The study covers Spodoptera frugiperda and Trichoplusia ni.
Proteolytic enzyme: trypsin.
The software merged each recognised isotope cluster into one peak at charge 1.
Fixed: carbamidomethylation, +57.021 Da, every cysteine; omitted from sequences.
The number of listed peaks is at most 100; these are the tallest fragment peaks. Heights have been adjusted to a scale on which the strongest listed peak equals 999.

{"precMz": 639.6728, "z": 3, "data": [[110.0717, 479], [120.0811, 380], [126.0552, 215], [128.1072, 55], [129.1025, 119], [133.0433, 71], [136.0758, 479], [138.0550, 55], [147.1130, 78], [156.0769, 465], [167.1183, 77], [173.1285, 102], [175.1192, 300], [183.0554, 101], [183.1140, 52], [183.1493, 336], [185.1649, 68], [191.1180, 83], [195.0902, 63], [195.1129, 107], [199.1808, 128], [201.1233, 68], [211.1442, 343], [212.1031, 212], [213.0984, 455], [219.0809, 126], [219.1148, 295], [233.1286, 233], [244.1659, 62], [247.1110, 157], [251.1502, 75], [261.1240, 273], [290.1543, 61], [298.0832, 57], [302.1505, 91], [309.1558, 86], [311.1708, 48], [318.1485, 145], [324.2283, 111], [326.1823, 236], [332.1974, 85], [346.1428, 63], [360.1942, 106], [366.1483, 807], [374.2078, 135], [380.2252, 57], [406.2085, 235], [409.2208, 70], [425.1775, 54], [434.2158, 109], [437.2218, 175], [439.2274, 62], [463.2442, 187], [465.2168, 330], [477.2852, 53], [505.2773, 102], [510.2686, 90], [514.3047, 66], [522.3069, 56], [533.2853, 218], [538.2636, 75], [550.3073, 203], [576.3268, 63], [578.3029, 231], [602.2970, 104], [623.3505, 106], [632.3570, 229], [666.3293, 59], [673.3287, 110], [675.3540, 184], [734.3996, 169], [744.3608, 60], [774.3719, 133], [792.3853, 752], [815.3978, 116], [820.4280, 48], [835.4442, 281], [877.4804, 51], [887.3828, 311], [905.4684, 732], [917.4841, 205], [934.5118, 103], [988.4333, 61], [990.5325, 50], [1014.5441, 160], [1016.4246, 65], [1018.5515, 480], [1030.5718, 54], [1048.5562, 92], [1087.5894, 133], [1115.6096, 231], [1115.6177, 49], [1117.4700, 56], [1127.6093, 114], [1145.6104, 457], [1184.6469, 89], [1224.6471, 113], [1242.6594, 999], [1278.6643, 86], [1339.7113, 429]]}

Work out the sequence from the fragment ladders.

In neutral form, the 3+ precursor at m/z 639.6728 has a mass of 1915.997 Da.

Stepping through the y ions from the C-terminus, beginning from water plus a proton (19.018):
y1 156.0769: +137.0591 = H
y2 213.0984: +57.0215 = G
y3 326.1823: +113.0839 = L/I
y4 463.2442: +137.0619 = H
y5 576.3268: +113.0826 = L/I
y7 734.3996: +158.0728 = a gap, perhaps A + S, or G + T
y8 835.4442: +101.0446 = T
y9 934.5118: +99.0676 = V
y10 1048.5562: +114.0444 = N
y11 1145.6104: +97.0542 = P
y12 1242.6594: +97.0490 = P
y13 1339.7113: +97.0519 = P
Between the last y ion and the whole peptide (MH+): 577.29 = a gap, left open

The b series goes from the N-terminus, and its starting value is a proton (1.007):
b2 219.1148: +218.1075 = a gap, perhaps A + F
b3 366.1483: +147.0335 = M(+15.99)
b4 465.2168: +99.0685 = V
b5 578.3029: +113.0861 = L/I
b6 675.3540: +97.0511 = P

These steps get as far as [gap 218.1075]M(+15.99)VLPPPNVT[gap 158.0728]LHLGH, leaving the gaps open. L = Leu or Ile.

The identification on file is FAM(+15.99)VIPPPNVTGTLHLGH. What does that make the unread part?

218.1075 Da is FA, whose residues add up to 218.106.
158.0728 Da is GT, whose residues add up to 158.069.
Total: 1915.998 Da calculated, 1915.997 Da from the precursor.

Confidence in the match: 0.99
Ion assignments: [(110.0717, "Imm-H"), (120.0811, "Imm-F"), (156.0769, "y1"), (191.1180, "a2"), (213.0984, "y2"), (219.1148, "b2"), (302.1505, "b3-CH4SO"), (309.1558, "internal PPN"), (311.1708, "internal PNV"), (318.1485, "internal AM(+15.99)V"), (326.1823, "y3"), (360.1942, "internal M(+15.99)VI"), (366.1483, "b3"), (406.2085, "internal PPPN"), (409.2208, "y8-H2O 2+"), (437.2218, "a4"), (463.2442, "y4"), (465.2168, "b4"), (505.2773, "internal PPPNV"), (514.3047, "b5-CH4SO"), (550.3073, "a5"), (576.3268, "y5"), (578.3029, "b5"), (675.3540, "b6"), (734.3996, "y7"), (835.4442, "y8"), (934.5118, "y9"), (1048.5562, "y10"), (1145.6104, "y11"), (1224.6471, "y12-H2O"), (1242.6594, "y12"), (1339.7113, "y13")]